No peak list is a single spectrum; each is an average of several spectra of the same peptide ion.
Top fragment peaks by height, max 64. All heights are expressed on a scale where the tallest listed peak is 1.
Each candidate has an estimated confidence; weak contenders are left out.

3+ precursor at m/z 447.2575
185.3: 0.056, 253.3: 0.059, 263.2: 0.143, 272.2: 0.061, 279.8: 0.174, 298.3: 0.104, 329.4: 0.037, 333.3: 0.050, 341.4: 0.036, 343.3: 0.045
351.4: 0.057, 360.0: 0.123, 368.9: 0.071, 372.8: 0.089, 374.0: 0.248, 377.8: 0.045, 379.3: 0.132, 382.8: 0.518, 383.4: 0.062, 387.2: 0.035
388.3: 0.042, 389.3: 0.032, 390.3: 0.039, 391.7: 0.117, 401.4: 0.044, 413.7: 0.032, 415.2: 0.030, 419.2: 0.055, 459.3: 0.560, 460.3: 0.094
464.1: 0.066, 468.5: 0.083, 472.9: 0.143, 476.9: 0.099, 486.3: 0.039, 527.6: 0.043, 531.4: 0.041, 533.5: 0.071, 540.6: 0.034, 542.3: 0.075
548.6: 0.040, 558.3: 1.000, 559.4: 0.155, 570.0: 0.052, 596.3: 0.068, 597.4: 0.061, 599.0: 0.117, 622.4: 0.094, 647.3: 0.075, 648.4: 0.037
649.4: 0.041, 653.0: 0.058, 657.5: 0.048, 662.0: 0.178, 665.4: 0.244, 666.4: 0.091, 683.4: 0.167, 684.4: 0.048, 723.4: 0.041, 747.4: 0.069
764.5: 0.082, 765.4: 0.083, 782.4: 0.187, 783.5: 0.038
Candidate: QPAVAESVVAQIK [near certain, 99%]
Mods: none
Molecular formula: C59H102N16O19
Matched intensity: 56%
Backbone bonds with an ion: 6 of 12
Peak identities:
279.8,y5++
329.4,y6++
372.8,y7++
382.8,b8-H2O++
388.3,y3+
391.7,b8++
459.3,y4+
460.3,y4+ isotope
472.9,y9++
476.9,b10++
558.3,y5+
559.4,y5+ isotope
596.3,b6+
657.5,y6+
665.4,b7-H2O+
666.4,b7-H2O+ isotope
683.4,b7+
684.4,b7+ isotope
782.4,b8+
783.5,b8+ isotope

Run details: Species of origin: Escherichia coli. Peptides were fragmented with CID. MS2 resolution: low (0.5 m/z tolerance).